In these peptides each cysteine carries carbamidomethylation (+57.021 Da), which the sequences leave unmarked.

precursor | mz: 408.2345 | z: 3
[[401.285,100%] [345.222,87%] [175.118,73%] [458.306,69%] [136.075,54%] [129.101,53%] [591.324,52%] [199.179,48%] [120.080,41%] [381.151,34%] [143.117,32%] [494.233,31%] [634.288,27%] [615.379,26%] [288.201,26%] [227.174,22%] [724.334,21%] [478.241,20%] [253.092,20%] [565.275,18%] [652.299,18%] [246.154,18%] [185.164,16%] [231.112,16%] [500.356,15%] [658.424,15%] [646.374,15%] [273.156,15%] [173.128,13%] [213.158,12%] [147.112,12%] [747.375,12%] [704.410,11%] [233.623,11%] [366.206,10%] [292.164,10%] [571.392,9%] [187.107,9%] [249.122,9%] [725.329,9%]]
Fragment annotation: y1 at 175.118, y2 at 246.154, y3 at 345.222, y4 at 458.306, y5 at 571.392, y6 at 658.424, b2 at 253.092, b3 at 381.151, b4 at 494.233, b5 at 565.275, b6 at 652.299, b6-H2O at 634.288, b7-H2O at 747.375
Top candidate: DHQIASLIVAR
P(correct): 99%
Formula: C53H91N17O16; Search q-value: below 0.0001; From protein: ANK_REP_REGION domain-containing protein (CELE_F22G12.4, O45398); Position in protein: 768-778; Observed mass: 1221.682 Da; Residues the ladder does not order: D1-H2

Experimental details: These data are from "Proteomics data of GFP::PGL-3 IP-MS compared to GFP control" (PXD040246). Species of origin: Caenorhabditis elegans. Sample details: material: embryos; treatment: heat stress (26 °C); extract: GFP-Trap immunoprecipitation. The enzyme used for digestion was trypsin. Spectra were recorded on Orbitrap Exploris 480 using HCD fragmentation.